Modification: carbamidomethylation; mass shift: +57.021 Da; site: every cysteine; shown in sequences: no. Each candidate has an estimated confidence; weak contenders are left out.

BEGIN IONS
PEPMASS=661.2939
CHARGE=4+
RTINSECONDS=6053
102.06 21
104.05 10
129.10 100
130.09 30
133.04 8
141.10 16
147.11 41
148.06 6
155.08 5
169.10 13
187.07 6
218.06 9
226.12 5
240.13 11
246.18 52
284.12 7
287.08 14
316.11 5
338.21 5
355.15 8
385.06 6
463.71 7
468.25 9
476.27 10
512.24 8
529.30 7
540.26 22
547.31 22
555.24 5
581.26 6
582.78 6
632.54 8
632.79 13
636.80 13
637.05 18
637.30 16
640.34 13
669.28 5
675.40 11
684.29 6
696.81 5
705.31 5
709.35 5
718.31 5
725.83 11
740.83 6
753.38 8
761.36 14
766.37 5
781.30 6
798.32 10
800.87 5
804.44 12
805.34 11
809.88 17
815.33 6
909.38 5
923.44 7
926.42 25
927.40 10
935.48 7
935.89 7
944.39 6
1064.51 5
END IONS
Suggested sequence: CGS[Phospho]PREEKPAGEEAEMEKATEVK
Assignment confidence: high
Close rivals: n/a
Elemental formula: C104H173N30O44PS2 | Calculated mass: 2641.1401 Da | Error: +2.4 ppm | Explained intensity: 80% | Backbone bonds with an ion: 12 of 22 | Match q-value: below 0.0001
Identified fragments:
y1-H2O: 129.10
y2: 246.18
y1: 147.11
y1-NH3: 130.09
b8-H3PO4: 926.42
y15+++: 540.26
y5: 547.31
immonium E: 102.06
parent-H3PO4++++ isotope: 637.05
y15++: 809.88
int PA-CO: 141.10
parent-H3PO4++++ 2nd isotope: 637.30
y14++: 761.36
b3-H3PO4: 287.08
int PREEK: 640.34
parent-H3PO4++++: 636.80
int PA: 169.10
y7: 804.44
y13++: 725.83
y6: 675.40
y4: 476.27
b7-H3PO4: 798.32
immonium M: 104.05
y8++: 468.25
b2: 218.06
b9-H3PO4++: 512.24
y20+++: 753.38
a1: 133.04
y8: 935.48
y5-H2O: 529.30
b8-H3PO4++: 463.71
b3: 385.06
b14-NH3++: 781.30
b14-H3PO4++: 740.83
int GE: 187.07
b13-H3PO4++: 705.31
y6++: 338.21
int GEE: 316.11
int PAG: 226.12
int PAGEEA: 555.24
b6-H3PO4: 669.28

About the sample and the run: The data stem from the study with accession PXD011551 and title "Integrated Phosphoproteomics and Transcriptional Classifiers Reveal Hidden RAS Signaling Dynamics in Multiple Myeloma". Material from Homo sapiens was analysed. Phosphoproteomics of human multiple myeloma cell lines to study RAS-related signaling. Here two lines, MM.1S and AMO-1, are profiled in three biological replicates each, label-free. The sample: health: multiple myeloma; strain: AMO-1; extract: phosphopeptide enrichment (Fe3+-IMAC). Proteins were proteolysed with trypsin. Acquisition details: instrument Q Exactive Plus, fragmentation HCD.